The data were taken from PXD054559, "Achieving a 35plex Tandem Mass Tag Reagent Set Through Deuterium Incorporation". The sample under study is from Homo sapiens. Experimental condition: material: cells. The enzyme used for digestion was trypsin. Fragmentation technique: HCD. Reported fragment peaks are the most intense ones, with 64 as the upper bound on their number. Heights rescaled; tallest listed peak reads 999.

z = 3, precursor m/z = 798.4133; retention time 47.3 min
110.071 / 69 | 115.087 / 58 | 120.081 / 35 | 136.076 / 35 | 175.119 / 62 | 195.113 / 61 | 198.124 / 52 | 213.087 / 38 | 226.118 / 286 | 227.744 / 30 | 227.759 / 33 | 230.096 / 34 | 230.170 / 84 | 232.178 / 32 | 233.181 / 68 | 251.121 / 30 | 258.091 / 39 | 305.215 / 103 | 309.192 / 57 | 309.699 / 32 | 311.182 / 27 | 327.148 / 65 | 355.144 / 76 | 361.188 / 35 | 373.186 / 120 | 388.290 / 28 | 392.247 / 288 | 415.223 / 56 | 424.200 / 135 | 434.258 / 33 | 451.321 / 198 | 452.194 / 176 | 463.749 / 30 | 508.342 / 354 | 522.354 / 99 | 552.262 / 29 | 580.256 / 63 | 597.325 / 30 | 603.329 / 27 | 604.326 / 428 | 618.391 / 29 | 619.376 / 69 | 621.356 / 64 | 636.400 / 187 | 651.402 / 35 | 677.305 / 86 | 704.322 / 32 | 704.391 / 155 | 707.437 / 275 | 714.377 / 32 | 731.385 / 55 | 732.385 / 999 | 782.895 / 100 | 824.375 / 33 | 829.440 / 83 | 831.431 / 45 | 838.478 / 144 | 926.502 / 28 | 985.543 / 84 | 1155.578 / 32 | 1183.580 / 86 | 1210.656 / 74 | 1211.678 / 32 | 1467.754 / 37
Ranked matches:
1. [+304.2071]-SPDQPPPC[+57.0215]PQFMAQGK[+304.2071]: confident, 99%
Formula: C93[13C]14H167N23[15N]4O30S2
Precursor mass error: +0.7 ppm
Matched intensity: 78%
Bond coverage: 12 of 15
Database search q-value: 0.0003
Protein's organism: Homo sapiens
Measured neutral mass: 2392.218 Da
Fragment matches: 120.08 = immonium F | 195.11 = int PP | 198.12 = int QP-CO | 213.09 = int PD | 226.12 = int QP | 230.10 = int PC[+57.0215]-CO | 258.09 = int PC[+57.0215] | 305.22 = intact tag | 355.14 = int PPC[+57.0215] | 373.19 = int PQF | 392.25 = b1 | 451.32 = y1 | 452.19 = int PPPC[+57.0215] | 508.34 = y2 | 580.26 = int PPC[+57.0215]PQ | 597.33 = y8-NH3^2 | 604.33 = b3 | 618.39 = y3-H2O | 619.38 = y3-NH3 | 636.40 = y3 | 677.31 = int PPPC[+57.0215]PQ | 704.39 = a4 | 707.44 = y4 | 714.38 = b4-H2O | 732.39 = b4 | 782.90 = y11^2 | 829.44 = b5 | 831.43 = y12^2 | 838.48 = y5 | 926.50 = b6 | 985.54 = y6 | 1155.58 = a8 | 1183.58 = b8 | 1210.66 = y8 | 1467.75 = y10